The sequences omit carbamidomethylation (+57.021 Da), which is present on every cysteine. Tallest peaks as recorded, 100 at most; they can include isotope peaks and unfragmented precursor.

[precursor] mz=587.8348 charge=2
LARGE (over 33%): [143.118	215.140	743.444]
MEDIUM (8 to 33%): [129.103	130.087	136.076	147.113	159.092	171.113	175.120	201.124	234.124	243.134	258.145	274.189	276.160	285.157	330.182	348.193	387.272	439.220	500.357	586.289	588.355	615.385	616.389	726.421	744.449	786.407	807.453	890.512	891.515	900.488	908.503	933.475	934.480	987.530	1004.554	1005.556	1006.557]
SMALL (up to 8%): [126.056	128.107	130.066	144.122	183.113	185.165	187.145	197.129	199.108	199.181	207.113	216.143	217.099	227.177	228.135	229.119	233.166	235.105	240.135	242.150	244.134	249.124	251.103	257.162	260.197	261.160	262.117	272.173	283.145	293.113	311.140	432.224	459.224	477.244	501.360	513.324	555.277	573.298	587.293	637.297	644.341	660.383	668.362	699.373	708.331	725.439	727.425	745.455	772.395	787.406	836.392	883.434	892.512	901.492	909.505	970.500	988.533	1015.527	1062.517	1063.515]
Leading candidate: GLNFQDLIVR, firm
PTMs: none
Theoretical neutral mass: 1173.6506 Da
Error: +3.8 ppm
Intensity explained: 41%
Cleavages seen: 8 of 9
From protein: Enoyl reductase (ER) domain-containing protein (100101183, A0A8R2C9J6)
Organism: Bombyx mori
Precursor neutral mass: 1173.655 Da
Specificity: one end was not made by the enzyme
Order taken from the database: G1-L2
Fragment ions: 143.118 = a2; 144.122 = a2+i; 171.113 = b2; 175.120 = y1; 257.162 = a3; 274.189 = y2; 285.157 = b3; 387.272 = y3; 432.224 = b4; 500.357 = y4; 501.360 = y4+i; 615.385 = y5; 616.389 = y5+i; 725.439 = y6-18; 726.421 = y6-17; 727.425 = y6-17+i; 743.444 = y6; 744.449 = y6+i; 745.455 = y6+2i; 890.512 = y7; 891.515 = y7+i; 892.512 = y7+2i; 987.530 = y8-17; 988.533 = y8-17+i; 1004.554 = y8

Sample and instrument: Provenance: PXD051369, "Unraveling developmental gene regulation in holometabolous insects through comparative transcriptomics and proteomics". The sample originates from Bombyx mori. Developmental time course of the silkworm Bombyx mori covering egg, larval, pupal and adult stages, profiled by paired proteomics and 3' RNA-seq from the same whole-animal samples. Five pooled replicates per timepoint were measured by label-free single-shot proteomics to characterise stage-specific protein dynamics and compare them with transcripts and with Drosophila melanogaster. Conditions of this sample: material: whole animal; time: pupa, day 3 post-pupation; stage: pupa. Protease for the digest: trypsin. The peptide ions were fragmented by HCD; the mass spectrometer was Orbitrap Exploris 480.